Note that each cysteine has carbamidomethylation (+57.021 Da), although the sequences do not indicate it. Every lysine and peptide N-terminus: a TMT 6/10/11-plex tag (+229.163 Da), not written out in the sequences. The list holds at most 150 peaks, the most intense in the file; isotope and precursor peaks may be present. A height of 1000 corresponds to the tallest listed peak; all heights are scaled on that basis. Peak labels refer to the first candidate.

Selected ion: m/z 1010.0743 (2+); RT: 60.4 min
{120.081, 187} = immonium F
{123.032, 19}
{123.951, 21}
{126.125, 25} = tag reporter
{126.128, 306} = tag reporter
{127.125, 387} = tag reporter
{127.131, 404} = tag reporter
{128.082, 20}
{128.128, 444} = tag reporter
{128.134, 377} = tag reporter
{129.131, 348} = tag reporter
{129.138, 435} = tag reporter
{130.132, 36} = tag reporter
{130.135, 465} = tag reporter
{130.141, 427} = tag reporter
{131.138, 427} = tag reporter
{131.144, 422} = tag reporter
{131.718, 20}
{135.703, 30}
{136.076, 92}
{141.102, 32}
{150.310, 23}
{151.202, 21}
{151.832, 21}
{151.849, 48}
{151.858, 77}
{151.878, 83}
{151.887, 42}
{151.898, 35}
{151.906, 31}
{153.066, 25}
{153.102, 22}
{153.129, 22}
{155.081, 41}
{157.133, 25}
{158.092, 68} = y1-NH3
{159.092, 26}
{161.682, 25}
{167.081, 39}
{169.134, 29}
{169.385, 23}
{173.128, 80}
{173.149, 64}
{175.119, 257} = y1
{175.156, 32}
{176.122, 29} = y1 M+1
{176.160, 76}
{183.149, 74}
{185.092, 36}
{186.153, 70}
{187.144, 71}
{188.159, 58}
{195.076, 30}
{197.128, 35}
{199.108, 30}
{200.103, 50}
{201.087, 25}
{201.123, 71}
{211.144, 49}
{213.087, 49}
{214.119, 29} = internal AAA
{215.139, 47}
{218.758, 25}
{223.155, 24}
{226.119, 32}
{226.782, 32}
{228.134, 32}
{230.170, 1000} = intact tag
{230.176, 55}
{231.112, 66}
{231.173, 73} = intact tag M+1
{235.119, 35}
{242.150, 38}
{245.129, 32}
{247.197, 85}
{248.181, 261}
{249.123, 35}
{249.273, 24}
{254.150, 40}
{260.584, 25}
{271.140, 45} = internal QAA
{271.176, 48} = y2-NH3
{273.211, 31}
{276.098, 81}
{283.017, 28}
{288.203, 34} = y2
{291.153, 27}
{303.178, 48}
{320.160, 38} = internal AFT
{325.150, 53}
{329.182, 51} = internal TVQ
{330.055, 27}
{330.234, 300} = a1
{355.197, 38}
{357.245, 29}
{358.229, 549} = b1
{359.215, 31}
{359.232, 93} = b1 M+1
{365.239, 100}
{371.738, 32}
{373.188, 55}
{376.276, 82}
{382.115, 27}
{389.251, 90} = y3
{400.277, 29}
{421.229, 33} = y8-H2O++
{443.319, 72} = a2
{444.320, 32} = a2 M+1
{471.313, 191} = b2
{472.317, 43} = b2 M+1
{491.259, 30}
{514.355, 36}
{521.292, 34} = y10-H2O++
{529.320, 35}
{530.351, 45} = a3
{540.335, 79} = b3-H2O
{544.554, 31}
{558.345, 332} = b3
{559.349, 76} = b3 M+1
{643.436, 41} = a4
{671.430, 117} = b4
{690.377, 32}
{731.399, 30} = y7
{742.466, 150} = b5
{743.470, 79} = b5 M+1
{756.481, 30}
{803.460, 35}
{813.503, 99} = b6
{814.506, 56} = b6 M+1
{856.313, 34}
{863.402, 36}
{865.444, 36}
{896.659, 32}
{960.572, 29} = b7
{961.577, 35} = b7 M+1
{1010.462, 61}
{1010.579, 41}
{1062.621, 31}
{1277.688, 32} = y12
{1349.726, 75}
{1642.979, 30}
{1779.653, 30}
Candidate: QISIAAFTVQAAAETLR
Posterior probability: 99%
PTMs: only the fixed ones
Elemental formula: C87[13C]4H152N23[15N]O27
Monoisotopic mass: 2018.1363 Da
Intensity explained: 69%
Bond coverage: 11 of 16
Precursor neutral mass: 2018.134 Da

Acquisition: This sample is of Rattus norvegicus origin. Recorded for this sample: material: whole brain. For digestion, trypsin was used. Note that the data were acquired on Orbitrap Fusion with HCD fragmentation.